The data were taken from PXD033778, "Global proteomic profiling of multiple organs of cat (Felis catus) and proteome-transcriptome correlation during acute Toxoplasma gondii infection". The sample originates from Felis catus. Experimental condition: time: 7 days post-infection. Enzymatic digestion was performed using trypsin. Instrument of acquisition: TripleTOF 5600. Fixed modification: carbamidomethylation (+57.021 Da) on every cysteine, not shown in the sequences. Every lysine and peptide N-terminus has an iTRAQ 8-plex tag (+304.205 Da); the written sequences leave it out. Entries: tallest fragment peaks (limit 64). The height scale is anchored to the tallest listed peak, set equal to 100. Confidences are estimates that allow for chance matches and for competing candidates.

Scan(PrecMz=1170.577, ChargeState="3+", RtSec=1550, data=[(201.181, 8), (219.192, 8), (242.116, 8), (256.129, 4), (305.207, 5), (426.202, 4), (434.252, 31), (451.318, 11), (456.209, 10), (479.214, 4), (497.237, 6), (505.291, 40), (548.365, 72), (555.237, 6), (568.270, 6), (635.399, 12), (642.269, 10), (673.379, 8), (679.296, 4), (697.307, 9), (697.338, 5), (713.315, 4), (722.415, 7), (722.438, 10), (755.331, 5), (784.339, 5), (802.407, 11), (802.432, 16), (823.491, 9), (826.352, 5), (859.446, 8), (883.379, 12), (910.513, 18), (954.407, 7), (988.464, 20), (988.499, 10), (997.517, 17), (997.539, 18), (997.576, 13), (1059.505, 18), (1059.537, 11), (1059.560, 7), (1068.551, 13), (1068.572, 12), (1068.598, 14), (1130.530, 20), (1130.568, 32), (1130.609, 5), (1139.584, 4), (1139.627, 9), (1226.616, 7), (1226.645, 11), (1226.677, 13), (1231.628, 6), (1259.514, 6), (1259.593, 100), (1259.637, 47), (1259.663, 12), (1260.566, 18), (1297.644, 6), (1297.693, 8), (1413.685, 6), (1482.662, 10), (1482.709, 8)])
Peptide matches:
  EAPAEGEAAEPGSPSAAEGEAASAASSTSSPK, 0.99
Modified residues: only the fixed ones | Elemental formula: C131[13C]14H233N39[15N]2O59 | Explained intensity: 57% | Bonds covered: 21 of 31 | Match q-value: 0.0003 | Protein's organism: Felis catus | Measured neutral mass: 3508.709 Da
Fragment assignments: 242.116 PGS internal | 256.129 PSA internal | 434.252 b1 | 451.318 y1 | 456.209 PSAAE internal | 497.237 PGSPSA internal | 505.291 b2 | 548.365 y2 | 555.237 PAEGEA internal | 635.399 y3 | 673.379 b4 | 722.438 y4 | 802.432 b5 | 823.491 y5 | 859.446 b6 | 910.513 y6 | 988.499 b7 | 997.539 y7 | 1059.537 b8 | 1068.572 y8 | 1130.568 b9 | 1139.627 y9 | 1226.645 y10 | 1259.593 b10 | 1297.693 y11 | 1413.685 b12 | 1482.709 b13-H2O